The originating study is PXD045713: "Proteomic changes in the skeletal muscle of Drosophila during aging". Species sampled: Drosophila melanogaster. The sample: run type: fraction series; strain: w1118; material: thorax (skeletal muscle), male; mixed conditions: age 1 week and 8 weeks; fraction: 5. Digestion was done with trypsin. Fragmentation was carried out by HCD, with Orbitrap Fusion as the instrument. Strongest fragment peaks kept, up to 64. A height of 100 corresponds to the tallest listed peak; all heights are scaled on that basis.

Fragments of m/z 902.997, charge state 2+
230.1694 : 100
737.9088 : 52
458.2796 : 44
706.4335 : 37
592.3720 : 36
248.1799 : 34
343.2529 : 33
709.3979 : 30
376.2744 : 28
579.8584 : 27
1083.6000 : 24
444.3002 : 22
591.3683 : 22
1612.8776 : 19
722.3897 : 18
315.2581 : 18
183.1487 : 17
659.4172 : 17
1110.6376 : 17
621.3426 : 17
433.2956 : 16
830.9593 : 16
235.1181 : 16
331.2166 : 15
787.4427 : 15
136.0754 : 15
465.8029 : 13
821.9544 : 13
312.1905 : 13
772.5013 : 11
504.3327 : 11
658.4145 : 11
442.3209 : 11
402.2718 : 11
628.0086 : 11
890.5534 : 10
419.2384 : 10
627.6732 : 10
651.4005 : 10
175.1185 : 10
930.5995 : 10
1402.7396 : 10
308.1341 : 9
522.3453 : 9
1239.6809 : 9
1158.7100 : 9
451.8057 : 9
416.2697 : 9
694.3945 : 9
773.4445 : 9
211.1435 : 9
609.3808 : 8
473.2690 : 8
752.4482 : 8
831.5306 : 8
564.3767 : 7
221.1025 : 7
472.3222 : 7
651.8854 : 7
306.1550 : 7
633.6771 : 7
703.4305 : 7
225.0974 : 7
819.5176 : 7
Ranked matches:
- (+229.16)-LDYTPSFTFAGK(+229.16): very high
Molecular formula: C80[13C]8H131N15[15N]2O23; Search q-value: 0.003
Ions assigned: 136.0754 [Imm-Y]; 230.1694 [cleaved tag]; 315.2581 [a1]; 343.2529 [b1]; 376.2744 [y1]; 416.2697 [y2-NH3]; 433.2956 [y2]; 458.2796 [b2]; 504.3327 [y3]; 621.3426 [b3]; 651.4005 [y4]; 694.3945 [a4]; 722.3897 [b4]; 752.4482 [y5]; 1083.6000 [y8]